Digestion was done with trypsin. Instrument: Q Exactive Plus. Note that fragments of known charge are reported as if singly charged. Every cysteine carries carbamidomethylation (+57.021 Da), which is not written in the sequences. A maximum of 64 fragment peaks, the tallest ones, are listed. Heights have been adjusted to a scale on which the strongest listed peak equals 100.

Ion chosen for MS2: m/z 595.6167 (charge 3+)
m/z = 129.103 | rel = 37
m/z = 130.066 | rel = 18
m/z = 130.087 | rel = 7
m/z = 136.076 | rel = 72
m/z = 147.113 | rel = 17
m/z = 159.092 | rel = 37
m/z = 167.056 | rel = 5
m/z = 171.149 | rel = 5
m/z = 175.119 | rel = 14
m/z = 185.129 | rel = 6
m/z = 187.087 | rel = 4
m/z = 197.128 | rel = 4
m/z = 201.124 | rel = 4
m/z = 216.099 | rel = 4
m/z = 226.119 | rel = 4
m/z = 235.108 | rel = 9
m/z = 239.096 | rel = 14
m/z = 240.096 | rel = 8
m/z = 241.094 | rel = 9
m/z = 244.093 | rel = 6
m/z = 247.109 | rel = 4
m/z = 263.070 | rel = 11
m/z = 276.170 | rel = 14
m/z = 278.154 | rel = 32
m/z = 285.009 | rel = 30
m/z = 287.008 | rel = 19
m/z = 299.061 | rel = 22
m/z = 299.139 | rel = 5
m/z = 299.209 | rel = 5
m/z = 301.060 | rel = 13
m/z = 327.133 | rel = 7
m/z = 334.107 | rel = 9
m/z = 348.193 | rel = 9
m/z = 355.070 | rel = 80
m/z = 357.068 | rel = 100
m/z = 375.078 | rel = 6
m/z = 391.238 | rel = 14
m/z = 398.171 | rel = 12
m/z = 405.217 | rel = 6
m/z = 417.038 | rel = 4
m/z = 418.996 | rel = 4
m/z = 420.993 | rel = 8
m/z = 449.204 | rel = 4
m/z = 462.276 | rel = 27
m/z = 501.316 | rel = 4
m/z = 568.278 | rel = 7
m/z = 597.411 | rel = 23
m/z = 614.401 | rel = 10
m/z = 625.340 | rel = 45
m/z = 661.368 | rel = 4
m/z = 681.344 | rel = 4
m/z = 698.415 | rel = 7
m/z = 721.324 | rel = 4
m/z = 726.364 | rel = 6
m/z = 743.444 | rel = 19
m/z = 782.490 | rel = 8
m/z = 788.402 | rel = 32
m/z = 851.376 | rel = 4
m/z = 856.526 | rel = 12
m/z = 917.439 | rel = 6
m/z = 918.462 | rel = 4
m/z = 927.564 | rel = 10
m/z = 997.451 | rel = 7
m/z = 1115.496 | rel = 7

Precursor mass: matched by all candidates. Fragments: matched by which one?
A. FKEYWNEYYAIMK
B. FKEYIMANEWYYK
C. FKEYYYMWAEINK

A: FKEYWNEYYAIMK. The counts of b and y ions that match are 11 for A, 6 for B and 4 for C.

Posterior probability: 0.99
Annotated peaks: 147.113 is y1, 278.154 is y2, 391.238 is y3, 462.276 is y4, 625.340 is y5, 788.402 is y6, 917.439 is y7, 276.170 is b2, 405.217 is b3, 568.278 is b4, 997.451 is b7, 129.103 is y1-H2O, 130.087 is y1-NH3, 851.376 is b6-NH3, 348.193 is internal YAI, 398.171 is internal YYA, 136.076 is imm(Y), 159.092 is imm(W)